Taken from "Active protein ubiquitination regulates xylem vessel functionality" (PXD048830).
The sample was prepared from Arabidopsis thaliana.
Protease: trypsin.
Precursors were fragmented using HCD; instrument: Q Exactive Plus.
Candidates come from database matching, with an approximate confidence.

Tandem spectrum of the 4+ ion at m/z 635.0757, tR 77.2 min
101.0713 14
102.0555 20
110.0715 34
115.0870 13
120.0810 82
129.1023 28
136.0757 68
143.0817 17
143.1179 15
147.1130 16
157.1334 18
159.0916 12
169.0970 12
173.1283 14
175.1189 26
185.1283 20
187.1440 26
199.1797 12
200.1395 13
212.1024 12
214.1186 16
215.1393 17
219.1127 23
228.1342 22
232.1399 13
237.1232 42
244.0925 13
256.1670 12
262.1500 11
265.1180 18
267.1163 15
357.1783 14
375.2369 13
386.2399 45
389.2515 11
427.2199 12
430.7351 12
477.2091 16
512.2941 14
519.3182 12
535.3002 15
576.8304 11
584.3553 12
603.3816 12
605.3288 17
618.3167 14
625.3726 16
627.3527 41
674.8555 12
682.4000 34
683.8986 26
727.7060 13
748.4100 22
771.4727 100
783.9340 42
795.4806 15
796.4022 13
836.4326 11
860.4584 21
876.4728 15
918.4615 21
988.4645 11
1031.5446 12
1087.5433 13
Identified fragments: 175.1189 is y1 | 375.2369 is y3 | 512.2941 is y4 | 625.3726 is y5 | 682.4000 is y6 | 228.1342 is y6+++ | 795.4806 is y7 | 519.3182 is y8++ | 576.8304 is y9++ | 627.3527 is y10++ | 683.8986 is y11++ | 748.4100 is y12++ | 783.9340 is y13++ | 876.4728 is y15++ | 727.7060 is y19+++ | 244.0925 is b2 | 357.1783 is b3 | 101.0713 is a1 | 102.0555 is immonium E | 110.0715 is immonium H
Candidate sequences: {"QDLPNAM[Oxidation]NAAEITDK[GG]LGLHSLR": "98%"}
Modified residues: oxidation on M7 and a diglycine remnant of ubiquitin on K15
Elemental formula: C106H177N33O37S
Error: +1.3 ppm
Observed mass: 2536.274 Da
Order taken from the database: Q1-D2, P4-M7, N8-A9, S20-L21